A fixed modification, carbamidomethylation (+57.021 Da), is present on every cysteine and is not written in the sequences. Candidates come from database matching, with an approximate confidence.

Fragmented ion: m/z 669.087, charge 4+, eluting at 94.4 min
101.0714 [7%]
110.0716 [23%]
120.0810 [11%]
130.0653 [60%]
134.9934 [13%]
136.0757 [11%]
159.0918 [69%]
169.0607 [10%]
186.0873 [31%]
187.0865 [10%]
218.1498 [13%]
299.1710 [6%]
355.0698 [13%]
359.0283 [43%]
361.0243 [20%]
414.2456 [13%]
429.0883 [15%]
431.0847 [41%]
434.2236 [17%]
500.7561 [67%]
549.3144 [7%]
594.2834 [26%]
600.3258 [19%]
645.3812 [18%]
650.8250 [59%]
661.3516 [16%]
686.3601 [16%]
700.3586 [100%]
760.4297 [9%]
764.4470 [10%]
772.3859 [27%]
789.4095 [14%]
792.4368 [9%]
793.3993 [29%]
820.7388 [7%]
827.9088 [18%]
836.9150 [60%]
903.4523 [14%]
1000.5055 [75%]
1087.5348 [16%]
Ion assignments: 101.0714 immonium Q, 159.0918 immonium W, 218.1498 y2, 434.2236 y4, 500.7561 y9^2, 594.2834 b10^2, 650.8250 b11^2, 661.3516 y6, 700.3586 b12^2, 772.3859 y7-NH3, 789.4095 y7, 793.3993 b13^2, 827.9088 b14-H2O^2, 836.9150 b14^2, 903.4523 y8, 1000.5055 y9, 1087.5348 y10
Suggested sequence: RSQERDNLGMLVWSPNQNLSEAK as its M+1 isotope, probability 0.90
Calculated mass: 2671.3136 Da | Bonds covered: 10 of 22 | From protein: REST corepressor 1 (RCOR1, Q9UKL0) | Residues: 126-148 | Species: Homo sapiens | Order not shown by the fragments: R1-M10, N18-L19, S20-E21, A22-K23

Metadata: The sample under study is from Homo sapiens. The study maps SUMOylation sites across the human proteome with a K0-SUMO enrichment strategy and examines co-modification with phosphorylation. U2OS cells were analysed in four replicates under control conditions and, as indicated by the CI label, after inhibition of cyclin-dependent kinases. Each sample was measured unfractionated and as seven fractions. Experimental condition: strain: U2OS; material: cells; extract: SUMO-modified peptides enriched; method: Q Exactive HF, unfractionated; fraction: unfractionated. The protease here was trypsin. Fragmentation: HCD.